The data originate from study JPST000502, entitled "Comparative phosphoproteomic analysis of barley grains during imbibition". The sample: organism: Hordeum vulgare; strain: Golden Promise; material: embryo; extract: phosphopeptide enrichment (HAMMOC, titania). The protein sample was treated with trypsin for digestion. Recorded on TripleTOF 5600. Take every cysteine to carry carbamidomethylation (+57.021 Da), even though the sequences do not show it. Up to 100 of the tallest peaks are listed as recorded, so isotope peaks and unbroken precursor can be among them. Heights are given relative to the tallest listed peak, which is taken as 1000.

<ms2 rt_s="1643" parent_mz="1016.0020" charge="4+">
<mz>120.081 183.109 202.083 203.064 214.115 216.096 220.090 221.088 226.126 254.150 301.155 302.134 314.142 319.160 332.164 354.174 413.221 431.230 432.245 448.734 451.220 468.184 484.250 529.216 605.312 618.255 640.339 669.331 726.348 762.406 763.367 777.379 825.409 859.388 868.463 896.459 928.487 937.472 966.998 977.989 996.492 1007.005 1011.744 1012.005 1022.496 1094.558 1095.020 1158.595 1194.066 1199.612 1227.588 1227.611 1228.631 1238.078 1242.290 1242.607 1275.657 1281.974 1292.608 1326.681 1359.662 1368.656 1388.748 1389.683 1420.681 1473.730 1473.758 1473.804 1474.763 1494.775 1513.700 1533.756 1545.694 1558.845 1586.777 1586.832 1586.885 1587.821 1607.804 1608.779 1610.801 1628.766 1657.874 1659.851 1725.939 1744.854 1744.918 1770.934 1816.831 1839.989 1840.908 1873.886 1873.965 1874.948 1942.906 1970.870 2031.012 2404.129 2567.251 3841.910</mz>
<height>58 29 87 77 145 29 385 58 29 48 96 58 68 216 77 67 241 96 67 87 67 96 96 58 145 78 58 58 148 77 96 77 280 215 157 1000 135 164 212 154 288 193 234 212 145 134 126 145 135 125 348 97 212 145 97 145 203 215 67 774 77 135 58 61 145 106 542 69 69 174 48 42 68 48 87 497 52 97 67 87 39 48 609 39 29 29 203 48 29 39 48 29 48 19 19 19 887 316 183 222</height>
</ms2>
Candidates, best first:
  RAGQPSEVAPSFVFLASEQDSSYISGQILHPN[+0.9840]GGTIVNS (confidence 80%)
  RAGQPSEVAPSFVFLASEQDSSYISGQ[+0.9840]ILHPNGGTIVNS (confidence 5%)
Neutral mass: 4059.979 Da
Assigned peaks for the leading candidate:
  120.081 imm F
  202.083 y2-H2O
  203.064 y2-NH3
  216.096 internal GGT
  220.090 y2
  301.155 y3-H2O
  302.134 y3-NH3
  319.160 y3
  332.164 internal PSF
  413.221 b4
  431.230 internal PSFV
  432.245 y4
  448.734 b9^2
  451.220 internal SSYI
  605.312 b12-H2O^2
  726.348 b7
  825.409 b8
  868.463 a9
  896.459 b9
  928.487 b18-H2O^2
  937.472 b18^2
  996.492 y10
  1011.744 p-NH3^4
  1194.066 y23-NH3^2
  1199.612 a12
  1227.588 b23^2
  1227.611 b12
  1238.078 y24^2
  1326.681 b13
  1359.662 y26-NH3^2
  1473.758 b14
  1474.763 b14 iso1
  1494.775 y15
  1558.845 a15
  1586.832 b15
  1657.874 b16
  1744.918 b17
  1770.934 y17
  1840.908 y18-NH3
  1873.965 b18
  2031.012 p^2
  2404.129 y23
  2567.251 b24
  3841.910 b37